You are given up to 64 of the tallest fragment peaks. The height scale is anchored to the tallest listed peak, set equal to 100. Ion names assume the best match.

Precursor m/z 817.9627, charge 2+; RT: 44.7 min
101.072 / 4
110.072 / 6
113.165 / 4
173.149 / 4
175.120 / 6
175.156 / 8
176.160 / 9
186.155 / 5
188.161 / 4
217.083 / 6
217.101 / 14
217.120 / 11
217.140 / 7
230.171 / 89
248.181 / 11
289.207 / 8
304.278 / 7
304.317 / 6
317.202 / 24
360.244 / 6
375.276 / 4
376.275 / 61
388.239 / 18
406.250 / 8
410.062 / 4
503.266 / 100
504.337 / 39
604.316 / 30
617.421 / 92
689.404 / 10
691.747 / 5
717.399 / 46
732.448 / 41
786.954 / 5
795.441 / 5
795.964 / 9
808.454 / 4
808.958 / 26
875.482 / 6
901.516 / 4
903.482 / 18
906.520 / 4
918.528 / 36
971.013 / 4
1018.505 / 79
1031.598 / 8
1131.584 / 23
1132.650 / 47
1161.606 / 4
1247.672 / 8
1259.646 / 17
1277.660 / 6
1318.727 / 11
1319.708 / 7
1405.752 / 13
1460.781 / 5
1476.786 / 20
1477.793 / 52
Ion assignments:
376.275 y1+ +K[TMT6plex]
504.337 y2+ +Q
617.421 y3+ +I
732.448 y4+ +D
918.528 y5+ +W
1031.598 y6+ +L
1132.650 y7+ +T
1247.672 y8+ +D
1318.727 y9+ +A
317.202 b1+ +[TMT6plex]-S
388.239 b2+ +A
503.266 b3+ +D
604.316 b4+ +T
717.399 b5+ +L
903.482 b6+ +W
1018.505 b7+ +D
1131.584 b8+ +I
1259.646 b9+ +Q
901.516 y5-NH3+
289.207 a1+
360.244 a2+
689.404 a5+
875.482 a6+
808.958 p-H2O++
217.083 internal DT
101.072 Q immonium
230.171 intact tag
Candidate: [TMT6plex]-SADTLWDIQK[TMT6plex] (confidence 0.99)
Mods: a TMT 6/10/11-plex tag on the N-terminus and a TMT 6/10/11-plex tag on K10 | Elemental formula: C68[13C]8H121N15[15N]2O22 | Intensity explained: 77% | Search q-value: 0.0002 | From protein: L-lactate dehydrogenase B chain (Ldhb, P42123) | Protein positions: 320-329 | Residues whose order the peaks leave open: none

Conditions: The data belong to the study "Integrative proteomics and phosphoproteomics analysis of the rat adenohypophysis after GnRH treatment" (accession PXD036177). This sample is of Rattus norvegicus origin. Recorded for this sample: material: adenohypophysis; multiplexed conditions: negative control and GnRH (gonadorelin) treated. Digestion enzyme: trypsin. Acquisition: HCD on Q Exactive HF.